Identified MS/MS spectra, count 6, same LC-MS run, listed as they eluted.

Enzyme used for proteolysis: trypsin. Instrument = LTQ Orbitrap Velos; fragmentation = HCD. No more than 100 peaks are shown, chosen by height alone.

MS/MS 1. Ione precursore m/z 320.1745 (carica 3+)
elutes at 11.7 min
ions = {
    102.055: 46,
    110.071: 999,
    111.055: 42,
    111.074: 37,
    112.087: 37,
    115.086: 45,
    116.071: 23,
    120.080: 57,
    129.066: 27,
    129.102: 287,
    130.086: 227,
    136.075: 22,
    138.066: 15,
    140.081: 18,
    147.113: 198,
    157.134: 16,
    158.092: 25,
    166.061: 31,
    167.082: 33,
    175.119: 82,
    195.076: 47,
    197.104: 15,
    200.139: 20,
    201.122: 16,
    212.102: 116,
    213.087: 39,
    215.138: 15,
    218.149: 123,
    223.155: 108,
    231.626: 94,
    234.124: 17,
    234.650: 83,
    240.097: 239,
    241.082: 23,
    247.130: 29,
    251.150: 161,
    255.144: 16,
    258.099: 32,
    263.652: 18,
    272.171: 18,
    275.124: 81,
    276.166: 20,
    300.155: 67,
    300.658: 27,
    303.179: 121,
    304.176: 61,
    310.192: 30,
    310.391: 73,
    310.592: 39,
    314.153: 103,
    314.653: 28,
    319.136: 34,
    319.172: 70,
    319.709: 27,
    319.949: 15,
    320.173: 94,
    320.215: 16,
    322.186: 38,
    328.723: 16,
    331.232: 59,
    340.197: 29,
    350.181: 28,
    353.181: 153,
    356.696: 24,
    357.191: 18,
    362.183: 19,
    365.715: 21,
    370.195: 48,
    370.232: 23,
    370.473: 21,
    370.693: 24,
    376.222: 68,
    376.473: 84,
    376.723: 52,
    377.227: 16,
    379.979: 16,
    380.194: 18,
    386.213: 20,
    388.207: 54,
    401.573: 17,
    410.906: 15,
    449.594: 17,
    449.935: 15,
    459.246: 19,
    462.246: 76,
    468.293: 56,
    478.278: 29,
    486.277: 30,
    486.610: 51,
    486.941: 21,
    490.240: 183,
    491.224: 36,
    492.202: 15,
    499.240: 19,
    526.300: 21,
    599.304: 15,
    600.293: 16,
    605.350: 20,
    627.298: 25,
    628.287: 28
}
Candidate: [-17.0265]-QEIHHLAK
Estimated probability: 0.99
PTMs: cyclisation to pyroglutamate on the N-terminus | Precursor mass error: -1.6 ppm | Backbone bonds with an ion: 6 of 7 | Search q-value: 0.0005
Peak identities:
y1: 147.11
y2: 218.15
y3: 331.23
y4: 468.29
y4++: 234.65
y5: 605.35
y5++: 303.18
b2: 241.08
b4: 491.22
b5: 628.29
y1-H2O: 129.10
y1-NH3: 130.09
y2-H2O: 200.14
y2-NH3: 201.12
b6-H2O++: 362.18
a2: 213.09
p+++: 320.17
internal HLA: 322.19
internal EIH: 380.19
internal IHH: 388.21
internal HHLA: 459.25
imm(E): 102.06
imm(H): 110.07
imm(H) 13C: 111.07

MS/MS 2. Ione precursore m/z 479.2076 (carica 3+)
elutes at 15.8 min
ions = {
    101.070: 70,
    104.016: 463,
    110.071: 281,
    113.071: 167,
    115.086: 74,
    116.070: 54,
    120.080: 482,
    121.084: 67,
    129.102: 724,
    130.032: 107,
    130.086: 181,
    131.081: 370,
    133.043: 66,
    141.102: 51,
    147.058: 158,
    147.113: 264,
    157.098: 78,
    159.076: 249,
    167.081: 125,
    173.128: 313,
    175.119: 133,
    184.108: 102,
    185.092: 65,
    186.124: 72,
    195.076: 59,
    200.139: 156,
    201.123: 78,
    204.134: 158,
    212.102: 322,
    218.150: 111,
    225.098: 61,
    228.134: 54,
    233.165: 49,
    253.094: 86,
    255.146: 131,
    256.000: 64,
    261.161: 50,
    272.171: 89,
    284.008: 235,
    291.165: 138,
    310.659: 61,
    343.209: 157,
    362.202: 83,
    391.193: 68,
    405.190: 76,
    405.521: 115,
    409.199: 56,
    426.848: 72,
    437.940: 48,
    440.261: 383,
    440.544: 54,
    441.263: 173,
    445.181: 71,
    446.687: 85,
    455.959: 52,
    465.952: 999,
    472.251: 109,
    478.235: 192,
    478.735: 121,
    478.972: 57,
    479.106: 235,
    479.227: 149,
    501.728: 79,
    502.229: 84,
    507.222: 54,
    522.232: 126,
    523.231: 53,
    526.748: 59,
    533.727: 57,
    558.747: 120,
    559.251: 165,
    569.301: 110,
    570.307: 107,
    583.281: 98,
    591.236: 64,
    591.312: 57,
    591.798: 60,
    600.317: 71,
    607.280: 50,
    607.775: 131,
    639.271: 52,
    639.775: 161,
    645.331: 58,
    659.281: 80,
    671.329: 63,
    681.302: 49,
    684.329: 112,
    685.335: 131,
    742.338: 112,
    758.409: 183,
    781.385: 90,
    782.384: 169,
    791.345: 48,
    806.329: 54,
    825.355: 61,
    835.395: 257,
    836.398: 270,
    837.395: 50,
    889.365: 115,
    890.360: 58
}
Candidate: ASPNLM[+15.9949]M[+15.9949]HC[+57.0215]ASGK
Estimated probability: 0.99
PTMs: oxidation on M6, oxidation on M7 and carbamidomethylation on C9 | Precursor mass error: -3.1 ppm | Backbone bonds with an ion: 8 of 12 | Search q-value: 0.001
Peak identities:
y1: 147.11
y2: 204.13
y3: 291.17
y4: 362.20
y5: 522.23
y7: 806.33
y9++: 533.73
y11++: 639.27
b2: 159.08
y1-H2O: 129.10
y1-NH3: 130.09
y2-H2O: 186.12
y8-CH4SO: 889.37
y9-CH4SO++: 501.73
a2: 131.08
a3: 228.13
imm(H): 110.07
imm(C(cam)): 133.04
y9-CH4SO++ 13C: 502.23
y5 13C: 523.23
y8-CH4SO 13C: 890.36

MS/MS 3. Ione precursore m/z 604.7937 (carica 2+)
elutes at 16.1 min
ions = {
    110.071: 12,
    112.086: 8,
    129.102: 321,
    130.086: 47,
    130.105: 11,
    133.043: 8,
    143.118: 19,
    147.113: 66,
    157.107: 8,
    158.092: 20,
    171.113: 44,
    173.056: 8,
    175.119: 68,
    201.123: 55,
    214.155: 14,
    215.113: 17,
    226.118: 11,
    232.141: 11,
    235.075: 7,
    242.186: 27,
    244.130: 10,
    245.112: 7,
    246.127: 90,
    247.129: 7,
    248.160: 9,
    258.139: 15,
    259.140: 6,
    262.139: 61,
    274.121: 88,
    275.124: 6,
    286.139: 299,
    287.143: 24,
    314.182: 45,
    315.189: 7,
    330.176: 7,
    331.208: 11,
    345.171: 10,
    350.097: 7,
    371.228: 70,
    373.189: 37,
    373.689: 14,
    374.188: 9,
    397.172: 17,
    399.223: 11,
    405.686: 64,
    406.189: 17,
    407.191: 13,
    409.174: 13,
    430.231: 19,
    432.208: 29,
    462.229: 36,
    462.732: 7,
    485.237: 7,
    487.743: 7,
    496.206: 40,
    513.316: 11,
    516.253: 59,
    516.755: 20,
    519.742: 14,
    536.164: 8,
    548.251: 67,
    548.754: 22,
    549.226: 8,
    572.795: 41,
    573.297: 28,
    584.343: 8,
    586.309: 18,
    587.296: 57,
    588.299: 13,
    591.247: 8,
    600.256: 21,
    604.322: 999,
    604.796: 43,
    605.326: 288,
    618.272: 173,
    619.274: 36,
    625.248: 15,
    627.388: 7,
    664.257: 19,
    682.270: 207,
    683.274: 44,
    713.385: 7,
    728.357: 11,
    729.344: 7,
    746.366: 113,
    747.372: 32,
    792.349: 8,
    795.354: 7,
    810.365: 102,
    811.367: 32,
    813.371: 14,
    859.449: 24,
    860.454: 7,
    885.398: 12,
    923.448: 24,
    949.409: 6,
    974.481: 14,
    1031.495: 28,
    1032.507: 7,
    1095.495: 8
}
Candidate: IGDIKGESM[+15.9949]DK
Estimated probability: 0.99
PTMs: oxidation on M9 | Precursor mass error: -2.2 ppm | Backbone bonds with an ion: 10 of 10 | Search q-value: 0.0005
Peak identities:
y1: 147.11
y2: 262.14
y3: 409.17
y4: 496.21
y5: 625.25
y6: 682.27
y7: 810.37
y7++: 405.69
y8: 923.45
y8++: 462.23
y9++: 519.74
y10: 1095.50
y10++: 548.25
b2: 171.11
b3: 286.14
b4: 399.22
b6: 584.34
b7: 713.39
y1-H2O: 129.10
y1-NH3: 130.09
y2-H2O: 244.13
y2-NH3: 245.11
y4-CH4SO: 432.21
y6-CH4SO: 618.27
y6-H2O: 664.26
y7-CH4SO: 746.37
y7-H2O: 792.35
y7-CH4SO++: 373.69
y7-NH3++: 397.17
y8-CH4SO: 859.45
y8-CH4SO++: 430.23
y9-CH4SO: 974.48
y9-CH4SO++: 487.74
y10-CH4SO: 1031.50
y10-CH4SO++: 516.25
a2: 143.12
a4: 371.23
p-CH4SO++: 572.80
p++: 604.80
internal GD: 173.06
internal SM[+15.9949]: 235.08
internal IK: 242.19
y1-H2O 13C: 130.11
b3 13C: 287.14
y7-CH4SO++ 13C: 374.19
y7++ 13C: 406.19
y8++ 13C: 462.73
y10-CH4SO++ 13C: 516.76
y10++ 13C: 548.75
p-CH4SO++ 13C: 573.30
y6-CH4SO 13C: 619.27
y6 13C: 683.27
y7-CH4SO 13C: 747.37
y7 13C: 811.37
y8-CH4SO 13C: 860.45
y10-CH4SO 13C: 1032.51

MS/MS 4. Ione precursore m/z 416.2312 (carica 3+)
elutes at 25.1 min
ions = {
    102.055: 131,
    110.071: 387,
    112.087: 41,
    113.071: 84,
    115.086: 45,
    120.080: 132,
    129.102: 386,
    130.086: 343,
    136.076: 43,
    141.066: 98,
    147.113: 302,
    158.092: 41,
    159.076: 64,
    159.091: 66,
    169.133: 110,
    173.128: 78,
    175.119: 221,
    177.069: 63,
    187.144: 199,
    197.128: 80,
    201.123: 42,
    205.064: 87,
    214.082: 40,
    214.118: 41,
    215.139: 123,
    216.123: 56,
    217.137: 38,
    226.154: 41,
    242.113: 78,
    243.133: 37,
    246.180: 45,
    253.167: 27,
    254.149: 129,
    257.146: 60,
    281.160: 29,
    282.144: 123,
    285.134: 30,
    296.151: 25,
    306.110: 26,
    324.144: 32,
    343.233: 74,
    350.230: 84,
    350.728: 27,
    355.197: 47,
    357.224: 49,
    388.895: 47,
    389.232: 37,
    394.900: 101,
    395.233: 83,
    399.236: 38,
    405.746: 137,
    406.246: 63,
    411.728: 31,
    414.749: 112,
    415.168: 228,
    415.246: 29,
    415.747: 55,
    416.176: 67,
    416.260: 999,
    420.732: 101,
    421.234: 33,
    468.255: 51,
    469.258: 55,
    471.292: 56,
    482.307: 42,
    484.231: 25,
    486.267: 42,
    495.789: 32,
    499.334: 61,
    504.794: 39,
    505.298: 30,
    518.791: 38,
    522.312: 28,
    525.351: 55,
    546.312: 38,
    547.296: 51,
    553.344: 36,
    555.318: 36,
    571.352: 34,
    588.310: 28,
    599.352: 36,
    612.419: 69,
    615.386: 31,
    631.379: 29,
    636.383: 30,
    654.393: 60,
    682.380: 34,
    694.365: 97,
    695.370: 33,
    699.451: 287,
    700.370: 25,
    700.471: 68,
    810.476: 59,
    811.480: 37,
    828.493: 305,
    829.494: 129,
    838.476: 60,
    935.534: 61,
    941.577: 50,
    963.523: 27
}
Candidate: M[+15.9949]GTIESLRPVK
Estimated probability: 0.99
PTMs: oxidation on M1 | Precursor mass error: -2.7 ppm | Backbone bonds with an ion: 9 of 10 | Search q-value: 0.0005
Peak identities:
y1: 147.11
y2: 246.18
y3: 343.23
y4: 499.33
y5: 612.42
y6: 699.45
y6++: 350.23
y7: 828.49
y8: 941.58
y8++: 471.29
b2: 205.06
b3: 306.11
y1-H2O: 129.10
y1-NH3: 130.09
y4-NH3: 482.31
y7-H2O: 810.48
y7-H2O++: 405.75
b2-CH4SO: 141.07
b3-CH4SO: 242.11
b4-CH4SO: 355.20
a2: 177.07
p-CH4SO+++: 394.90
internal SLR: 357.22
internal ESLR: 486.27
imm(E): 102.06
imm(R-NH3): 112.09
y6++ 13C: 350.73
p-CH4SO+++ 13C: 395.23
y7-H2O++ 13C: 406.25
y7-H2O 13C: 811.48
y7 13C: 829.49

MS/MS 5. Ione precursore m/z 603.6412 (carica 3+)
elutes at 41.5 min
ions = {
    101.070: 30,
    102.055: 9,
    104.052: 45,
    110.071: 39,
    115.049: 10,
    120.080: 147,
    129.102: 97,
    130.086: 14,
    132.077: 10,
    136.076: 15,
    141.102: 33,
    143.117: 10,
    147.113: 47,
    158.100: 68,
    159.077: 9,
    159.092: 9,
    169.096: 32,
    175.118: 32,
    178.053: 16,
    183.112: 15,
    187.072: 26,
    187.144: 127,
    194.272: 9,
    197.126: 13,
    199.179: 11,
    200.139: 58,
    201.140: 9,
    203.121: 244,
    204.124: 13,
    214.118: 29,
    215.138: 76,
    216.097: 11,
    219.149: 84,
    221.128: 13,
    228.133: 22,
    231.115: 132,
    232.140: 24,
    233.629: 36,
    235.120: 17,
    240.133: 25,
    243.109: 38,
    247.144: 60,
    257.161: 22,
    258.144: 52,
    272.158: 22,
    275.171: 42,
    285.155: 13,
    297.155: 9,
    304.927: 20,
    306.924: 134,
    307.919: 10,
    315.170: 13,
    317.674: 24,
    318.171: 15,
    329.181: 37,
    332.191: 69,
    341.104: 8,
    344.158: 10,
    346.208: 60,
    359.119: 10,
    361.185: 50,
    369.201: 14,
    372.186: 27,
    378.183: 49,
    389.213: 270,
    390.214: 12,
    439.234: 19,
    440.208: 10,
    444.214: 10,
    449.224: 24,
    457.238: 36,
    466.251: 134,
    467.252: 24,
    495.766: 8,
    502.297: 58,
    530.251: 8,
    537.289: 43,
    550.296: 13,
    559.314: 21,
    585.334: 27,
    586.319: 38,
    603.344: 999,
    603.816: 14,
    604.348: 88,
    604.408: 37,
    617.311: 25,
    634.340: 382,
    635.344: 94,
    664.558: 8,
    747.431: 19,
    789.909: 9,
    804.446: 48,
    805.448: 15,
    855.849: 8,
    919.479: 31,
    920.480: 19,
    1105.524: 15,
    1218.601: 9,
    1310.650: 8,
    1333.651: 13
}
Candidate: MVFVNLGEDGLPAPHGR
Estimated probability: 0.99
PTMs: none | Precursor mass error: -1.2 ppm | Backbone bonds with an ion: 11 of 16 | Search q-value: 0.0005
Peak identities:
y1: 175.12
y2: 232.14
y3: 369.20
y4: 466.25
y4++: 233.63
y5: 537.29
y6: 634.34
y6++: 317.67
y7: 747.43
y8: 804.45
y9: 919.48
y15++: 789.91
b2: 231.12
b3: 378.18
y4-NH3: 449.22
y6-NH3: 617.31
a2: 203.12
internal NLG: 285.16
internal GEDG: 359.12
internal FVN: 361.19
imm(E): 102.06
imm(M): 104.05
imm(H): 110.07
imm(F): 120.08
a2 13C: 204.12
y4 13C: 467.25
y6 13C: 635.34
y8 13C: 805.45
y9 13C: 920.48

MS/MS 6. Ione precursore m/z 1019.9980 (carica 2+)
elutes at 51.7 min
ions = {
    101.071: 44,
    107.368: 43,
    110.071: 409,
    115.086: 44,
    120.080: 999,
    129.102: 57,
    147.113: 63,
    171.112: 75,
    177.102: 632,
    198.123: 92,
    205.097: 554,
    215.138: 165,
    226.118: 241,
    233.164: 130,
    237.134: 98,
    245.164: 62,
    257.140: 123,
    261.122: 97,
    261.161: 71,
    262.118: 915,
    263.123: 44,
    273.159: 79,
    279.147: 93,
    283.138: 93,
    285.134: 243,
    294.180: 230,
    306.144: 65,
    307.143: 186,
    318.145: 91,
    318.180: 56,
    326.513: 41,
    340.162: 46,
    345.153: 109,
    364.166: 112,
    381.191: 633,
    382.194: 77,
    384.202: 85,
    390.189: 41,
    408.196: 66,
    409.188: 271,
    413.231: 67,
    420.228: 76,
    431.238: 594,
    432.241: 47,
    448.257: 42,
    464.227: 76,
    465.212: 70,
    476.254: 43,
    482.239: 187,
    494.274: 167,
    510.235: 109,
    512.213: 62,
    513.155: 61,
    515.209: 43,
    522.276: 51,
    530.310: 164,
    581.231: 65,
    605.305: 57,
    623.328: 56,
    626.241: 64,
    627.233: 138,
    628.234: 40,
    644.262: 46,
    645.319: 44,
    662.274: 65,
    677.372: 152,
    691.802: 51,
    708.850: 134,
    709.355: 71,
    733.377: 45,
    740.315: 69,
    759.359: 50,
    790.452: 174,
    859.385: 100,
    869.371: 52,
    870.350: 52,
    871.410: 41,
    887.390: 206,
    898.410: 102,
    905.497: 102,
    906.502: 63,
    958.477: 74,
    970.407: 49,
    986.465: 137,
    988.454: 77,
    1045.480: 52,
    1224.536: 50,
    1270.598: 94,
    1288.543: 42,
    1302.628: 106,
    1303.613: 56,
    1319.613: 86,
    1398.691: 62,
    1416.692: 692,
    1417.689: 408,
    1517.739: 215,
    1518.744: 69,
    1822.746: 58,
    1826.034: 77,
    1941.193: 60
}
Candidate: GFGFITPQGGGDDLFVHFK
Estimated probability: 0.99
PTMs: none | Precursor mass error: -6.6 ppm | Backbone bonds with an ion: 13 of 18 | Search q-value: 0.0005
Peak identities:
y1: 147.11
y2: 294.18
y3: 431.24
y4: 530.31
y5: 677.37
y6: 790.45
y7: 905.50
y12: 1319.61
y13: 1416.69
y13++: 708.85
y14: 1517.74
y14++: 759.36
b2: 205.10
b3: 262.12
b4: 409.19
b5: 522.28
b6: 623.33
y1-H2O: 129.10
y3-H2O: 413.23
y12-NH3: 1302.63
y13-H2O: 1398.69
b6-H2O: 605.31
a2: 177.10
a4: 381.19
a5: 494.27
internal PQ-CO: 198.12
internal IT: 215.14
internal PQ: 226.12
internal FI-CO: 233.16
internal VH: 237.13
internal HF-CO: 257.14
internal FI: 261.16
internal PQG: 283.14
internal HF: 285.13
internal GFI: 318.18
internal PQGG: 340.16
internal FVH: 384.20
internal PQGGGD: 512.21
imm(Q): 101.07
imm(H): 110.07
imm(F): 120.08
b3 13C: 263.12
a4 13C: 382.19
y3 13C: 432.24
y13++ 13C: 709.36
y7 13C: 906.50
y13 13C: 1417.69
y14 13C: 1518.74